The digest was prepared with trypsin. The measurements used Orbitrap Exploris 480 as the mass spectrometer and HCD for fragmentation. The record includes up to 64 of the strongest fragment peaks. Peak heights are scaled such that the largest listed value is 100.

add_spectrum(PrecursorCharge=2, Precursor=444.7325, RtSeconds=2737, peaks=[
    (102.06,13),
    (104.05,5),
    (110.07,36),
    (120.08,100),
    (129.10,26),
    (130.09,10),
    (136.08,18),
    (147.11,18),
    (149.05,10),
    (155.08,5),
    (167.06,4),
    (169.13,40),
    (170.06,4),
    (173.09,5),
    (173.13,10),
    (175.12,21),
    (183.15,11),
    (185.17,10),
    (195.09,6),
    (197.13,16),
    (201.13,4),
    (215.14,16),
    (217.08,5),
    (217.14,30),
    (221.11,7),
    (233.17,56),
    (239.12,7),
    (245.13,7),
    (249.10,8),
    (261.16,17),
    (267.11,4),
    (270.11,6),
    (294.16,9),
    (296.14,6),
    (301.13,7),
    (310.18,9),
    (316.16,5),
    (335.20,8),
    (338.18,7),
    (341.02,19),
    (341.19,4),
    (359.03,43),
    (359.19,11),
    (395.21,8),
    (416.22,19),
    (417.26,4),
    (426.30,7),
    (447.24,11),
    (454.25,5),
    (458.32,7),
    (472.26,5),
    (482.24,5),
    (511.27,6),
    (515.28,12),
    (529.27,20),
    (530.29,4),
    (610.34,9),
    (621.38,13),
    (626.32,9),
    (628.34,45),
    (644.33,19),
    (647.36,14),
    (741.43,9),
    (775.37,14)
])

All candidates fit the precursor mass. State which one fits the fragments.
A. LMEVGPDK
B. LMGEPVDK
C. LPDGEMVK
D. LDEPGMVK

A
Matching the b and y ions to the spectrum gives 7 for A, 5 for B, 2 for C and 2 for D.

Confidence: 0.99
Annotated peaks: 102.06: immonium E; 104.05: immonium M; 129.10: y1-H2O; 130.09: y1-NH3; 147.11: y1; 217.14: a2; 245.13: b2; 341.19: y3-H2O; 359.19: y3; 416.22: y4; 515.28: y5; 626.32: y6-H2O; 644.33: y6; 775.37: y7